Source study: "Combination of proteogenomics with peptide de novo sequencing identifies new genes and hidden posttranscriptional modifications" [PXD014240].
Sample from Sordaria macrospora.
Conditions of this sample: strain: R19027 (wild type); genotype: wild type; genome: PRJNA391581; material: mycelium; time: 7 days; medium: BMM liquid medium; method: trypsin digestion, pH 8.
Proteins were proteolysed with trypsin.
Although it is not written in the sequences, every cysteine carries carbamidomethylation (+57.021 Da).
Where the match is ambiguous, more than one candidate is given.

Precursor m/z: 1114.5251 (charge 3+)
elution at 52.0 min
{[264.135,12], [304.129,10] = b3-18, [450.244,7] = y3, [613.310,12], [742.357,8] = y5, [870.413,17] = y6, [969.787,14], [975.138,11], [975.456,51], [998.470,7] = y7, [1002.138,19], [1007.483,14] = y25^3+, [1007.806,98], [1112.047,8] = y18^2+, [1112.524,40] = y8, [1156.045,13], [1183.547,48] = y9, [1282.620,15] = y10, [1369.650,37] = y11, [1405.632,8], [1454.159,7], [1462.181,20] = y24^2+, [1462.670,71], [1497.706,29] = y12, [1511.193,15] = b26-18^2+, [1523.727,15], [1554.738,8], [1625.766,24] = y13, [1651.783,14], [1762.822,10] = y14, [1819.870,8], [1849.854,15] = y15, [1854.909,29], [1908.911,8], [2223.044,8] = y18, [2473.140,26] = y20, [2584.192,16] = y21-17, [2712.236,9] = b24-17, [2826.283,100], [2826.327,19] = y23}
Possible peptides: {"FSSPPPQQYSPYLSHQQSVANQQEYFQR": "very strong"}
Calculated monoisotopic mass: 3340.5538 Da
Precursor mass error: -0.1 ppm
Matched intensity: 45%
From protein: GAT domain-containing protein (SMACR_05377, A0A8S8ZJ66)
Observed mass: 3340.553 Da
Order not fixed by the main ion series: F1-S3, P6-Q8, Y9-S10, P11-L13, E24-Y25, F26-R28